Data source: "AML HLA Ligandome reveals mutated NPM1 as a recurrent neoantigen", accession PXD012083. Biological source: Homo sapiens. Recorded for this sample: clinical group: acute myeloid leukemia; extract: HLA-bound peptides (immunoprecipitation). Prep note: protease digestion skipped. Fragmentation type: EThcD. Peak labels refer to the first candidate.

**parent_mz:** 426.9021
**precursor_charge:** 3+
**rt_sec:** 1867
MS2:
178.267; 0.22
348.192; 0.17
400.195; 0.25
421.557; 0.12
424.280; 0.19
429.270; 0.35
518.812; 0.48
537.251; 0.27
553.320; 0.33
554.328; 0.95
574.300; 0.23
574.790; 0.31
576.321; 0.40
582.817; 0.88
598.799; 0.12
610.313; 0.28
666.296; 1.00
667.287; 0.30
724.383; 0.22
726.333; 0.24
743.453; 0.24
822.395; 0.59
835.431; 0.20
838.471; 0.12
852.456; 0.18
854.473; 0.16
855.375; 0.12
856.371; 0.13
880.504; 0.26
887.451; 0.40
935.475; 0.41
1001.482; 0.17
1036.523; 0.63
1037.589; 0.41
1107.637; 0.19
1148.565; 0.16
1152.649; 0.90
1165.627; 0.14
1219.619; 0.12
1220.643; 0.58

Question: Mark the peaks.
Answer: z6+ = 743.453, z7+ +H = 880.504, z8++ +R = 518.812, z9++ +D = 576.321, b9++ = 574.300, c3+ +[-17.0265]-QDR = 400.195, c4+ +H = 537.251, c5+ +E = 666.296, c6+ +R = 822.395, c7+ +I = 935.475, c8+ +T = 1036.523, c9++ +K = 582.817, z9+H+ = 1152.649, b8-H2O+ = 1001.482

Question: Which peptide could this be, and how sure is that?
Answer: [-17.0265]-QDRHERITKL - 0.99

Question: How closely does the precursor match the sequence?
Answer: Computed m/z 426.9020, giving +0.3 ppm error.

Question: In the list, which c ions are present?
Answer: c3, c4, c5, c6, c7, c8 and c9.

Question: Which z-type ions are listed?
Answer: z6, z7, z8 and z9.

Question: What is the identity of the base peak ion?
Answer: The ion at m/z 666.296 is c5+, corresponding to the first 5 residues (QDRHE), charge 1+.